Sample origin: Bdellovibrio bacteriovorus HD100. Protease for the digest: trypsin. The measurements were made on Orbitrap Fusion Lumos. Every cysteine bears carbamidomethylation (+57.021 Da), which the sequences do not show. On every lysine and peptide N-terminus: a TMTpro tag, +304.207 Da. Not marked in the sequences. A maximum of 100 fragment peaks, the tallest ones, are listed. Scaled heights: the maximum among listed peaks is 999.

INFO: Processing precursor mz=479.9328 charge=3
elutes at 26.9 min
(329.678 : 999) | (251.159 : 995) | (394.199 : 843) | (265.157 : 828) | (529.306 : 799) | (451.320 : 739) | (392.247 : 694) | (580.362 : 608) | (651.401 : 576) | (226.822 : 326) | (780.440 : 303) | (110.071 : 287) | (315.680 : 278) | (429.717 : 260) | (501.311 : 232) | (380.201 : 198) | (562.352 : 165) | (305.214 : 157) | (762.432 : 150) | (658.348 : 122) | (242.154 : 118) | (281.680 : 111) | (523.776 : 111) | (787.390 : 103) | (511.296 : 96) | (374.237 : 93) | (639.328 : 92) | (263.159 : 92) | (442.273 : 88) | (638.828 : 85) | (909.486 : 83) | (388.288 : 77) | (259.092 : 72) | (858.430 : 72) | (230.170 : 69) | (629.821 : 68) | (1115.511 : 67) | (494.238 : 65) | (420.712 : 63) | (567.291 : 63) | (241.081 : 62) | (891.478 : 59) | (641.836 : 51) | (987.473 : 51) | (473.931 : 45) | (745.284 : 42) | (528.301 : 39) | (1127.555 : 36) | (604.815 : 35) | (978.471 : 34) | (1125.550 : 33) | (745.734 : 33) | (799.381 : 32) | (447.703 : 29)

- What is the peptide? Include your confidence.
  {"SHEEAEK": 0.99}

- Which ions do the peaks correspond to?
  451.320 y1, 580.362 y2, 651.401 y3, 780.440 y4, 909.486 y5, 523.776 y6^2+, 392.247 b1, 529.306 b2, 265.157 b2^2+, 658.348 b3, 329.678 b3^2+, 787.390 b4, 394.199 b4^2+, 858.430 b5, 429.717 b5^2+, 987.473 b6, 494.238 b6^2+, 562.352 y2-18, 281.680 y2-18^2+, 762.432 y4-18, 891.478 y5-18, 511.296 b2-18, 420.712 b5-18^2+, 501.311 a2, 473.931 p-18^3+, 241.081 internal EE-18, 259.092 internal EE, 110.071 Imm-H, 305.214 cleaved tag

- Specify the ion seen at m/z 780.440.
  At m/z 780.440: y4, corresponding to the last 4 residues (EAEK), charge 1+.

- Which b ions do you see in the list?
  b1, b2, b3, b4, b5 and b6.

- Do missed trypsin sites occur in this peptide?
  No, none.

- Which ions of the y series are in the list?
  y1, y2, y3, y4, y5 and y6.